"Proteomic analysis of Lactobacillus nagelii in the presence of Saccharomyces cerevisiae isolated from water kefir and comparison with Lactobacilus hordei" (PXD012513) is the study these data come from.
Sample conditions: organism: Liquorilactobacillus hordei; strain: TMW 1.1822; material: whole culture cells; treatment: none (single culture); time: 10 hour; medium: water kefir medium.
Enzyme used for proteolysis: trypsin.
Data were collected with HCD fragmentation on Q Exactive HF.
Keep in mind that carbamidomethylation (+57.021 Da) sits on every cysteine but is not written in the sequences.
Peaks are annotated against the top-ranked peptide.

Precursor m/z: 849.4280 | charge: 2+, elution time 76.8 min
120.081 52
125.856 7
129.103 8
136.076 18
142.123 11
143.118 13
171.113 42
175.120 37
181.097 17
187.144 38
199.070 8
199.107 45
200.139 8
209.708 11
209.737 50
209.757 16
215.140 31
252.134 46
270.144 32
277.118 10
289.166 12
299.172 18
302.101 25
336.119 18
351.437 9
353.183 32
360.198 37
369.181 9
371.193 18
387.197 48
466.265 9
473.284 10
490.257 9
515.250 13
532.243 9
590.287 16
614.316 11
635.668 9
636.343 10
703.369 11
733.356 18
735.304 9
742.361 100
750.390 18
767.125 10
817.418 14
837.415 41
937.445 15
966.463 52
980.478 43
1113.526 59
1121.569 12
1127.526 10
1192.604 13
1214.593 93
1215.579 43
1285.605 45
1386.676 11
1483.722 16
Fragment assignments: 175.120 -> y1 +R, 289.166 -> y2 +N, 360.198 -> y3 +A, 473.284 -> y4 +L, 636.343 -> y5 +Y, 750.390 -> y6 +N, 837.415 -> y7 +S, 966.463 -> y8 +E, 1113.526 -> y9 +F, 1214.593 -> y10 +T, 1285.605 -> y11 +A, 1386.676 -> y12 +T, 1483.722 -> y13 +P, 742.361 -> y13^2+, 215.140 -> b2 +LT, 733.356 -> y6-NH3, 466.265 -> b5-H2O, 187.144 -> a2, 171.113 -> internal TP-CO, 181.097 -> internal TP-H2O, 199.107 -> internal TP, 252.134 -> internal PTA-H2O, 270.144 -> internal PTA, 277.118 -> internal FE, 299.172 -> internal LAN, 371.193 -> internal TPTA, 120.081 -> Imm-F, 136.076 -> Imm-Y
Sequence: LTPTATFESNYLANR
ID confidence: very strong, 99%
Mods: none; Chemical formula: C75H116N20O25; Calculated mass: 1696.8420 Da; Bond coverage: 13 of 14; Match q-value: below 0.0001; Protein: Pyridine nucleotide-disulfide oxidoreductase (BSQ49_09190, A0A3Q8CKN7); Protein's organism: Liquorilactobacillus hordei; Observed mass: 1696.841 Da; Residues whose order the peaks leave open: L1-T2